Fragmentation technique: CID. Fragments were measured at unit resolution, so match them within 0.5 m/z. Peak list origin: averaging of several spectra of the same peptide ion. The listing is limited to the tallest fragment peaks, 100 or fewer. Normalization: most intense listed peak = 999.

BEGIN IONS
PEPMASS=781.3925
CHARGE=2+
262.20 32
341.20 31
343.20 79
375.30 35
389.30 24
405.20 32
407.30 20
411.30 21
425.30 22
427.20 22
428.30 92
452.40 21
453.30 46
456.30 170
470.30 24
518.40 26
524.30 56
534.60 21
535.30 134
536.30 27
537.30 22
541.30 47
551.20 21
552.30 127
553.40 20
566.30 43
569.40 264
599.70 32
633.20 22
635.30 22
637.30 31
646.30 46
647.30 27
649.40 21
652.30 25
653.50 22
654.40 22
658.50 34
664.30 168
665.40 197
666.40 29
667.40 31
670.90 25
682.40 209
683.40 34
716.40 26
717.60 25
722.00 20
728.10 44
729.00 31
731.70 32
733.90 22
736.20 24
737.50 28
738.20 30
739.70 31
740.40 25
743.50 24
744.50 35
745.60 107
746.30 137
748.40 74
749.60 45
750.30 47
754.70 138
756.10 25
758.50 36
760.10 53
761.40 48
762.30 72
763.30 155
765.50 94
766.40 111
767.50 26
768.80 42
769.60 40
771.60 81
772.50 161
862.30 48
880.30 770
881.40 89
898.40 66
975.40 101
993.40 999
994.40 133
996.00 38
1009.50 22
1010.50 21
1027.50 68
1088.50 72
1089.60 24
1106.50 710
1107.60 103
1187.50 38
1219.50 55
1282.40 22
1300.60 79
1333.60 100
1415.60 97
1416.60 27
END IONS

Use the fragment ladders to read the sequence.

Charge 2+ and m/z 781.3925 put the neutral mass of the precursor at 1560.770 Da.

y series, read from the C-terminus, beginning at water plus a proton (19.018):
y2 262.20: +243.18 = possibly D + K/Q, or E + N, or G + W, or R + S
y3 375.30: +113.10 = L/I
y ion 535.30: +160.00 = possibly C + G
y ion 664.30: +129.00 = E
y ion 880.30: +216.00 = possibly C + L/I, or D + T, or E + S
y ion 993.40: +113.10 = L/I
y ion 1106.50: +113.10 = L/I
y ion 1219.50: +113.00 = L/I
y ion 1333.60: +114.10 = N
Last y ion to whole peptide (MH+): 228.18 = possibly D + L/I, or E + V, or M + P, or N + N

b ladder, read from the N-terminal end, beginning with a proton (1.007):
b ion 343.20: +342.19 = possibly R + W
b ion 456.30: +113.10 = L/I
b ion 569.40: +113.10 = L/I
b ion 682.40: +113.00 = L/I
b ion 898.40: +216.00 = possibly C + L/I, or D + T, or E + S
b ion 1027.50: +129.10 = E
b ion 1187.50: +160.00 = possibly C + G
b ion 1300.60: +113.10 = L/I
b ion 1415.60: +115.00 = D
Delta mass, final b ion to full peptide (MH+ minus water): 128.17 = K/Q

Reading, N- to C-terminus: <228.18>NLLL<216.00>E<160.00>LD(K/Q) (unresolved stretches are given as masses). Read L as L or I.

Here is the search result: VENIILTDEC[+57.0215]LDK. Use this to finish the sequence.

228.18 Da is VE, whose residues add up to 228.111.
216.00 Da is TD, whose residues add up to 216.075.
160.00 Da is C[+57.0215], whose residues add up to 160.031.
Peptide mass: 1560.771 Da (calculated).

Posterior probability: 0.99
Ion assignments:
y2: 262.20
y3: 375.30
y4: 535.30
y5: 664.30
y7: 880.30
y8: 993.40
y9: 1106.50
y10: 1219.50
y11: 1333.60
b3: 343.20
b4: 456.30
b5: 569.40
b6: 682.40
b8: 898.40
b9: 1027.50
b10: 1187.50
b11: 1300.60
b12: 1415.60
y5-H2O: 646.30
y6-NH3: 762.30
y7-H2O: 862.30
y8-H2O: 975.40
y9-H2O: 1088.50
b5-H2O: 551.20
b5-NH3: 552.30
b6-NH3: 665.40
b7-H2O: 765.50
b7-NH3: 766.40
b9-H2O: 1009.50
a4: 428.30
a5: 541.30
precursor-H2O++: 772.50
y4 13C: 536.30
b5-NH3 13C: 553.40
b6-NH3 13C: 666.40
b6 13C: 683.40
b7-NH3 13C: 767.50
y8 13C: 994.40
y9-H2O 13C: 1089.60
y9 13C: 1107.60
b12 13C: 1416.60